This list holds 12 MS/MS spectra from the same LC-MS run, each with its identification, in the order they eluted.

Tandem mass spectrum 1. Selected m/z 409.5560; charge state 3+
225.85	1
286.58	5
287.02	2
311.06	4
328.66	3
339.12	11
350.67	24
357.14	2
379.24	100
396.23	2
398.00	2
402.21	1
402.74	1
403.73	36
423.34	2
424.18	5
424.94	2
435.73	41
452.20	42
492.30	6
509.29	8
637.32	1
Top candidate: ENILGKPGDGAR (confidence 0.90)
Precursor mass error: +3.8 ppm
Backbone bonds with an ion: 5 of 11
Protein: Acyl-CoA dehydrogenase domain-containing protein (dsmv_3829, S7VHI5)
Location: 50-61
Measured neutral mass: 1225.646 Da
What each peak is: 379.24 (y_8++), 452.20 (b_4-H2O), 435.73 (y_9++), 403.73 (parent-H2O+++), 350.67 (y_7++), 339.12 (b_3-H2O), 509.29 (b_5-H2O), 492.30 (y_10++), 286.58 (y_6++)

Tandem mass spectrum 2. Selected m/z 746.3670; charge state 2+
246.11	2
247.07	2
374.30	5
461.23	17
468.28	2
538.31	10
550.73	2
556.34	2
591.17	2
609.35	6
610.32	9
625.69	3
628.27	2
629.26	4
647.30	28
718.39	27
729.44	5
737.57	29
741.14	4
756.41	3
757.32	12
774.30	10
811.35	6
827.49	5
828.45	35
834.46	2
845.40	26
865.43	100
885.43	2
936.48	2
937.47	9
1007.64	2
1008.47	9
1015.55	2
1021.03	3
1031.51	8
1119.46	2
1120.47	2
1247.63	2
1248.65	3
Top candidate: ENLQAAFAGESQAR (confidence 0.99)
Precursor mass error: +5.4 ppm
Backbone bonds with an ion: 9 of 13
Protein: Rubrerythrin (dsmv_2660, S7V3S6)
Location: 6-19
Measured neutral mass: 1490.719 Da
What each peak is: 865.43 (y_8), 828.45 (b_8-NH3), 737.57 (parent-H2O++), 647.30 (y_6), 718.39 (y_7), 845.40 (b_8), 461.23 (y_4), 757.32 (b_7-NH3), 538.31 (b_5-H2O), 774.30 (b_7), 610.32 (b_6-NH3), 1031.51 (b_10), 609.35 (b_6-H2O), 374.30 (y_3), 827.49 (b_8-H2O), 629.26 (y_6-H2O), 756.41 (b_7-H2O), 1248.65 (y_12), 885.43 (b_9-NH3), 246.11 (y_2), 1007.64 (y_10), 468.28 (b_4-NH3), 556.34 (b_5), 936.48 (y_9)

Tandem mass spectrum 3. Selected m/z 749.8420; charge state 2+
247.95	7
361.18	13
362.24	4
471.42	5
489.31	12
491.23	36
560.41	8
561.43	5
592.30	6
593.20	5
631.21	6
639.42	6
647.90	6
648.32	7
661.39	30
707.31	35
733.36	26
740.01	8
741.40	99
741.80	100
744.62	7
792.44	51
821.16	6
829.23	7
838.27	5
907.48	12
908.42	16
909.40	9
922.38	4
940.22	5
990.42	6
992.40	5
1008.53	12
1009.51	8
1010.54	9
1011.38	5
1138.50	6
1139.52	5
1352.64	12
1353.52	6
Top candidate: FGGNDTDMTAQLTK (confidence 0.99)
Precursor mass error: -5.0 ppm
Backbone bonds with an ion: 9 of 13
Protein: Extracellular ligand-binding receptor (dsmv_0921, S7U6Z0)
Location: 205-218
Measured neutral mass: 1497.669 Da
What each peak is: 741.80 (parent-NH3++), 792.44 (y_7), 491.23 (b_5), 707.31 (b_7), 661.39 (y_6), 361.18 (y_3), 907.48 (y_8), 1352.64 (b_13), 1008.53 (y_9), 489.31 (y_4), 1010.54 (b_10), 560.41 (y_5), 1009.51 (y_9 13C), 990.42 (y_9-H2O), 592.30 (b_6), 821.16 (b_8-NH3), 1138.50 (b_11), 647.90 (y_12++), 1353.52 (b_13 13C), 1011.38 (b_10 13C), 992.40 (b_10-H2O), 1139.52 (b_11 13C), 471.42 (y_4-H2O), 838.27 (b_8), 362.24 (y_3 13C), 922.38 (b_9-NH3)

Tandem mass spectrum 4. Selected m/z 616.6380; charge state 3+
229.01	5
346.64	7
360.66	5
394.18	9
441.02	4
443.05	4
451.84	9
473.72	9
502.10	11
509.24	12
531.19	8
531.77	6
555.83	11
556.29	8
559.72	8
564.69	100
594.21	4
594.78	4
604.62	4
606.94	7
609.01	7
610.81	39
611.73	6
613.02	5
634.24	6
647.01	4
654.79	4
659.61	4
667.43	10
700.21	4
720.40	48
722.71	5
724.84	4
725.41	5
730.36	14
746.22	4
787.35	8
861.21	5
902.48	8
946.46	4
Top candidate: AGLVHEIPEDGPDLEEK (confidence 0.90)
Precursor mass error: -1.5 ppm
Backbone bonds with an ion: 4 of 16
Protein: RsbT co-antagonist protein RsbRD, N-terminal domain containing protein (dsmv_2243, S7V9C6)
Location: 164-180
Measured neutral mass: 1846.892 Da
What each peak is: 564.69 (y_10++), 720.40 (b_7), 610.81 (parent-H2O+++), 730.36 (y_6), 555.83 (y_10-H2O++), 473.72 (b_9++), 451.84 (y_8++), 394.18 (y_7++), 787.35 (y_7), 559.72 (b_11++), 531.19 (b_10++), 902.48 (y_8), 360.66 (b_7++), 946.46 (b_9)

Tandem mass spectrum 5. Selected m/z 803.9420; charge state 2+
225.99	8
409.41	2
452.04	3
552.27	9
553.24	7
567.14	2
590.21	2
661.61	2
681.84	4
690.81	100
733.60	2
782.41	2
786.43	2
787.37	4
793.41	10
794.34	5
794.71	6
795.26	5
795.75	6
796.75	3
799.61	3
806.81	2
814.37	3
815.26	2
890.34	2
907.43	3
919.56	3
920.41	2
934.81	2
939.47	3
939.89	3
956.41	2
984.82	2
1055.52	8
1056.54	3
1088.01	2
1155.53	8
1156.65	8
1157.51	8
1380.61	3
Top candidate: ILPKPEDFDYTIR (confidence 0.90)
Precursor mass error: +18.2 ppm
Backbone bonds with an ion: 4 of 12
Protein: Polyribonucleotide nucleotidyltransferase (pnp, S7UYB7)
Location: 412-424
Measured neutral mass: 1605.869 Da
What each peak is: 690.81 (y_11++), 793.41 (b_7), 552.27 (y_4), 1055.52 (b_9), 1155.53 (y_9), 794.34 (b_7 13C), 681.84 (y_11-H2O++), 1380.61 (y_11), 1056.54 (b_9 13C), 814.37 (y_6), 815.26 (y_6 13C)

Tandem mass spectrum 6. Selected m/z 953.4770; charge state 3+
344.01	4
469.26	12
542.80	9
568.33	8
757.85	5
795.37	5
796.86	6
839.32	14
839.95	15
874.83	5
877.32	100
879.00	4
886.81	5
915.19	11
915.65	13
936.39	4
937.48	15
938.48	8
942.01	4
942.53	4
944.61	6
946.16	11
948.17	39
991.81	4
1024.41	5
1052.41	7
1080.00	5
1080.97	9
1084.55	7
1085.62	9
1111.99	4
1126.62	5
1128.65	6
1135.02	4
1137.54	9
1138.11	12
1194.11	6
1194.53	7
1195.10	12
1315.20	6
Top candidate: DDIKIDQEAVAAYVGGEFPSNAGAHAGR (confidence 0.90)
Precursor mass error: +16.1 ppm
Backbone bonds with an ion: 6 of 27
Protein: Sulfite reductase, dissimilatory-type alpha subunit (dsmv_2205, S7TVX7)
Location: 242-269
Measured neutral mass: 2857.409 Da
What each peak is: 937.48 (y_10), 839.32 (y_25+++), 469.26 (y_10++), 915.19 (y_27+++), 542.80 (y_11++), 938.48 (y_10 13C), 1084.55 (y_11), 1194.11 (y_24++), 1128.65 (y_23-H2O++), 1080.00 (y_22++), 879.00 (b_17-H2O++), 344.01 (b_3), 942.53 (y_20-H2O++)

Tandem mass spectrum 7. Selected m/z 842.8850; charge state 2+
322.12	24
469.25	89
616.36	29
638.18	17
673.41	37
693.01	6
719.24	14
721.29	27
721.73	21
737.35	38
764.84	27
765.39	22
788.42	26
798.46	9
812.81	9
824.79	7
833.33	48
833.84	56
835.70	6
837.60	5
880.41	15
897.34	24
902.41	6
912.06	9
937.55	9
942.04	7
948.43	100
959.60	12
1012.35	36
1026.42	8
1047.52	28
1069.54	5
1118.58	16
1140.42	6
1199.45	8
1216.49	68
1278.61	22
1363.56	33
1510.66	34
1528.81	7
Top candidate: GVSYC[Carbamidomethyl]AVC[Carbamidomethyl]DGFFFR (confidence 0.99)
Precursor mass error: +22.6 ppm
Backbone bonds with an ion: 12 of 13
Protein: Thioredoxin reductase (dsmv_1736, S7V5R9)
Location: 132-145
Measured neutral mass: 1683.755 Da
What each peak is: 948.43 (y_7), 469.25 (y_3), 1216.49 (b_11), 833.84 (parent-H2O++), 737.35 (b_7), 673.41 (y_5), 1012.35 (b_9), 1510.66 (b_13), 1363.56 (b_12), 616.36 (y_4), 1047.52 (y_8), 721.29 (y_11++), 764.84 (y_12++), 788.42 (y_6), 897.34 (b_8), 322.12 (y_2), 1278.61 (y_10), 638.18 (b_6), 1118.58 (y_9), 719.24 (b_7-H2O), 1199.45 (b_11-NH3), 1528.81 (y_12), 1069.54 (b_10)

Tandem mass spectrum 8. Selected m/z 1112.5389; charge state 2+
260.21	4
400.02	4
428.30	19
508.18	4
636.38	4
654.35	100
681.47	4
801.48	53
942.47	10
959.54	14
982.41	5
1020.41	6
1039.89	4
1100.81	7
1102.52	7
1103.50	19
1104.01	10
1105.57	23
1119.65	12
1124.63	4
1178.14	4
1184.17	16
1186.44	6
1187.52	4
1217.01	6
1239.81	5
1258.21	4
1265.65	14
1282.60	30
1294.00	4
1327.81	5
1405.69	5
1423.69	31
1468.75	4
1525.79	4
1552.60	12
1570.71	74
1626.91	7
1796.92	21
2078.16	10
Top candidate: IIELETGWYC[Carbamidomethyl]SAFPEPALK (confidence 0.99)
Precursor mass error: -13.0 ppm
Backbone bonds with an ion: 11 of 18
Protein: Uncharacterized protein (dsmv_0377, S7TP13)
Location: 40-58
Measured neutral mass: 2223.063 Da
What each peak is: 654.35 (y_6), 1570.71 (b_13), 801.48 (y_7), 1423.69 (b_12), 1282.60 (y_11), 1105.57 (b_9), 1796.92 (b_15), 1103.50 (parent-H2O++), 428.30 (y_4), 959.54 (y_9), 1265.65 (b_10), 1119.65 (y_10), 1552.60 (b_13-H2O), 942.47 (b_8), 2078.16 (b_18), 1626.91 (y_14), 1102.52 (y_10-NH3), 1405.69 (b_12-H2O), 1468.75 (y_12), 636.38 (y_6-H2O), 260.21 (y_2), 1525.79 (y_13), 681.47 (b_6-H2O)

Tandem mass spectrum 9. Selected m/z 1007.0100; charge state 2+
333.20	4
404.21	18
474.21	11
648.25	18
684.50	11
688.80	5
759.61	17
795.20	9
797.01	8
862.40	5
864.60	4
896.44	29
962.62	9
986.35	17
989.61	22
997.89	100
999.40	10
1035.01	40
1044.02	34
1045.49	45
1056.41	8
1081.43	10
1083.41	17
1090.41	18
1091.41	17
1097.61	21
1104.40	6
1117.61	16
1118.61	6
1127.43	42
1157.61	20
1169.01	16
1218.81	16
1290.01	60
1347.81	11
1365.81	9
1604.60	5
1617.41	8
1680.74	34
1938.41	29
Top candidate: AIQDIFQAVMTFDEASVK (confidence 0.90)
Precursor mass error: +6.4 ppm
Backbone bonds with an ion: 6 of 17
Protein: Cobalamin B12-binding domain protein (dsmv_2972, S7TLL7)
Location: 2-19
Measured neutral mass: 2012.005 Da
What each peak is: 997.89 (parent-H2O++), 1680.74 (b_15), 896.44 (y_8), 648.25 (y_6), 404.21 (y_4), 986.35 (b_9), 1117.61 (b_10), 962.62 (y_17-H2O++), 1365.81 (b_12), 795.20 (y_7), 1118.61 (b_10 13C), 333.20 (y_3)

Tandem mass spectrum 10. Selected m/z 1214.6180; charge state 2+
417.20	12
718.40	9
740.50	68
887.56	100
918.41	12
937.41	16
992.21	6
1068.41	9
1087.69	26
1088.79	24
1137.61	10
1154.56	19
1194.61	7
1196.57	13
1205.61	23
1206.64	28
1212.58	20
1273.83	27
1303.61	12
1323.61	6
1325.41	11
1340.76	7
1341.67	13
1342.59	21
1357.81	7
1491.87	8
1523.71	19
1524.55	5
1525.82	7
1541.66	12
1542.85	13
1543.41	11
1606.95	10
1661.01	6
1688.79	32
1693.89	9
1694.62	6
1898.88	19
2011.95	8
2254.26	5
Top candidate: YGAVNVMSDFAGESIFPLLLER (confidence 0.99)
Precursor mass error: +2.9 ppm
Backbone bonds with an ion: 11 of 21
Protein: CO dehydrogenase/acetyl-CoA synthase delta subunit, TIM barrel (dsmv_0561, S7TGG6)
Location: 289-310
Measured neutral mass: 2427.221 Da
What each peak is: 887.56 (y_7), 740.50 (y_6), 1688.79 (b_16), 1273.83 (y_11), 1087.69 (y_9), 1205.61 (parent-H2O++), 1212.58 (b_12), 1898.88 (b_18), 1523.71 (b_15-H2O), 937.41 (b_9), 1341.67 (b_13), 1542.85 (b_15 13C), 417.20 (y_3), 1541.66 (b_15), 1606.95 (y_14), 1137.61 (b_11-H2O), 1693.89 (y_15), 718.40 (b_7-NH3), 2011.95 (b_19), 1491.87 (y_13), 1194.61 (b_12-H2O), 1323.61 (b_13-H2O), 1524.55 (b_15-H2O 13C), 2254.26 (b_21)

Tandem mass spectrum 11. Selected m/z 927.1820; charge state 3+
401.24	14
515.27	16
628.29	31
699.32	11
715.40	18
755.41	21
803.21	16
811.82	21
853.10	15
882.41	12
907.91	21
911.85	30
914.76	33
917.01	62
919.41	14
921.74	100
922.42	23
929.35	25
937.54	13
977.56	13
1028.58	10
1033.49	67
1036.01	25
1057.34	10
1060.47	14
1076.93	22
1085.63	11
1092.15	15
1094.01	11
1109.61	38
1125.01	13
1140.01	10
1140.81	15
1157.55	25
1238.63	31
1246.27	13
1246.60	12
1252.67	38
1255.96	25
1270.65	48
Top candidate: AGDAGTEIVELTLPAVITVDVSINEPR (confidence 0.90)
Precursor mass error: +21.2 ppm
Backbone bonds with an ion: 9 of 26
Protein: Electron transfer flavoprotein alpha/beta-subunit (dsmv_2378, S7TTR5)
Location: 158-184
Measured neutral mass: 2778.524 Da
What each peak is: 1033.49 (y_19++ or b_21++), 917.01 (b_19-H2O++), 1270.65 (b_13), 1252.67 (b_13-H2O), 628.29 (y_5), 1157.55 (b_12), 929.35 (y_8), 1076.93 (b_22++), 811.82 (y_15++), 755.41 (y_14++), 715.40 (y_6), 515.27 (y_4), 919.41 (y_17++), 401.24 (y_3), 1028.58 (y_9)

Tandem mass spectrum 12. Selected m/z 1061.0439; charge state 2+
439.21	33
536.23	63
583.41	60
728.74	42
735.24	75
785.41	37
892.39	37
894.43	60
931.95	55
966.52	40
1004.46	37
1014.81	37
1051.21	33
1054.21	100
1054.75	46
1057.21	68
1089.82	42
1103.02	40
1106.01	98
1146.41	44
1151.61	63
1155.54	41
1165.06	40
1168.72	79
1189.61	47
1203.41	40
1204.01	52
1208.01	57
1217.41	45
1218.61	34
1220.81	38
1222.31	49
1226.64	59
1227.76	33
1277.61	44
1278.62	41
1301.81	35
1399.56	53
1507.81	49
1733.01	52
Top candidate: EVDILIVGGGMAAC[Carbamidomethyl]GAAFEIK (confidence 0.90)
Precursor mass error: +4.1 ppm
Backbone bonds with an ion: 5 of 20
Protein: Adenylylsulfate reductase, alpha subunit (dsmv_0618, S7UU91)
Location: 23-43
Measured neutral mass: 2120.073 Da
What each peak is: 1168.72 (y_11), 735.24 (y_7), 536.23 (y_4), 1226.64 (b_13), 1155.54 (b_12), 966.52 (y_9), 439.21 (b_4-H2O), 1227.76 (b_13 13C)

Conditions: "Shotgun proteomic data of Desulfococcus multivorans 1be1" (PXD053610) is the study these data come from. Biological source: Desulfococcus multivorans DSM 2059. Conditions of this sample: strain: 1be1 (DSM 2059); material: cells; extract: whole-cell lysate, tryptic digest (soluble proteins, shotgun). Cleavage enzyme: trypsin. Spectrometer: Bruker Daltonics amaZon series. MS2 resolution: low (0.5 m/z tolerance).